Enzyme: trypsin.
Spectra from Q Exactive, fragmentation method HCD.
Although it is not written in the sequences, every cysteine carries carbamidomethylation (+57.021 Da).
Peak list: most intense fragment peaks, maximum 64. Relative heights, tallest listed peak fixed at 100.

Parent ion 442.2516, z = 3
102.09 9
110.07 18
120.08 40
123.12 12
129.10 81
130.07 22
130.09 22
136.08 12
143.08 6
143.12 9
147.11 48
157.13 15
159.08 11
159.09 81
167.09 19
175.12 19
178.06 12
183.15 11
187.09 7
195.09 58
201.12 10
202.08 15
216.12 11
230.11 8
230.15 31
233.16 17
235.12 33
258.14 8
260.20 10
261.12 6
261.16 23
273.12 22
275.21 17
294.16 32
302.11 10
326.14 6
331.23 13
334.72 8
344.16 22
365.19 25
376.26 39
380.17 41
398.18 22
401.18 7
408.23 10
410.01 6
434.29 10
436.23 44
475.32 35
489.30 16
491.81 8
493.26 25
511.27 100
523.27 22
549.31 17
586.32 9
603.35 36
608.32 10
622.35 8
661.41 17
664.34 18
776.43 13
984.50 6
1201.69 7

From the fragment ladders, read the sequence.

The precursor sits at m/z 442.2516 with charge 3+, so the neutral mass is 1323.733 Da.

Reading from the C-terminal end, the y series starts at water plus a proton (19.018):
y1 147.11: +128.09 = K
y2 275.21: +128.10 = K
y3 376.26: +101.05 = T
y4 475.32: +99.06 = V
y5 661.41: +186.09 = W
y6 776.43: +115.02 = D
Final y -> MH+: 548.31 = residues left unassigned

b series, N-terminal end first, starting from the mass of a proton (1.007):
b2 195.09: +194.08 = a gap that fits G + H (order open)
b3 294.16: +99.07 = V
b4 365.19: +71.03 = A
b5 436.23: +71.04 = A
b6 549.31: +113.08 = L/I
b7 664.34: +115.03 = D

Putting the steps together: [gap 194.08]VAALDWVTKK. This is not a full sequence. L is written for L/I.

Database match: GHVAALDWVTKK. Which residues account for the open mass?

GH weighs 194.080, for the gap of 194.08.
The peptide's calculated mass is 1323.730 Da.

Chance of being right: 99%
Peak assignments: 147.11 (y1 +K), 275.21 (y2 +K), 376.26 (y3 +T), 475.32 (y4 +V), 661.41 (y5 +W), 776.43 (y6 +D), 195.09 (b2 +GH), 294.16 (b3 +V), 365.19 (b4 +A), 436.23 (b5 +A), 549.31 (b6 +L), 664.34 (b7 +D), 129.10 (y1-H2O), 130.09 (y1-NH3), 167.09 (a2), 408.23 (a5), 401.18 (internal DWV), 110.07 (immonium H), 159.09 (immonium W)